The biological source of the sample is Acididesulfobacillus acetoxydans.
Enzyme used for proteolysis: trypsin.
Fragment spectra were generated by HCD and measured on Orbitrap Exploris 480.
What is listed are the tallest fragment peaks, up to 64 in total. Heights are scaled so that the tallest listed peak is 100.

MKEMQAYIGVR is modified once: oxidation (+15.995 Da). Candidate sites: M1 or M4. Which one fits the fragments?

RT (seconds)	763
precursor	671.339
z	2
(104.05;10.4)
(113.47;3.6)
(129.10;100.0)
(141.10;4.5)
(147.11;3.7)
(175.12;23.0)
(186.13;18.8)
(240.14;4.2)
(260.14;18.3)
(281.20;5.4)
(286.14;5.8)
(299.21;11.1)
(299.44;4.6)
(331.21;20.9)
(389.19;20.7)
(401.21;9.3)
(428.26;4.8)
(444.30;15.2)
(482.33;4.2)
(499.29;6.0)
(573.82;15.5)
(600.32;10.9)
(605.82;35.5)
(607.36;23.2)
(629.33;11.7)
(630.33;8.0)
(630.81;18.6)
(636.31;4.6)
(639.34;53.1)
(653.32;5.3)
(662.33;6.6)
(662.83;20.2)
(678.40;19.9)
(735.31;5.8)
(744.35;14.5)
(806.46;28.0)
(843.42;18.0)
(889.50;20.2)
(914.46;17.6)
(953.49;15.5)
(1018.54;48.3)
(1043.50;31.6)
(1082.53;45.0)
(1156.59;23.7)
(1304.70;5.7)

Supporting ion data: b3 at 389.19, y10++ at 605.82 and y9 at 1082.53. Fit: M4, not M1. The modification is located at M4, i.e. MKEM(ox)QAYIGVR.

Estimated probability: 0.99
Interpreted peaks: 175.12 -> y1; 331.21 -> y3; 444.30 -> y4; 607.36 -> y5; 678.40 -> y6; 806.46 -> y7; 953.49 -> y8; 1082.53 -> y9; 605.82 -> y10++; 260.14 -> b2; 389.19 -> b3; 889.50 -> y8-CH4SO; 1018.54 -> y9-CH4SO; 573.82 -> y10-CH4SO++; 639.34 -> p-CH4SO++; 662.33 -> p-H2O++; 662.83 -> p-NH3++; 104.05 -> imm. M
Probable co-eluting peptide: GKIEAVDVEPER (2+, m/z 671.36): 186.13 -> b2; 299.21 -> b3; 401.21 -> y3; 499.29 -> b5; 629.33 -> y5; 744.35 -> y6; 843.42 -> y7; 914.46 -> y8; 1043.50 -> y9; 1156.59 -> y10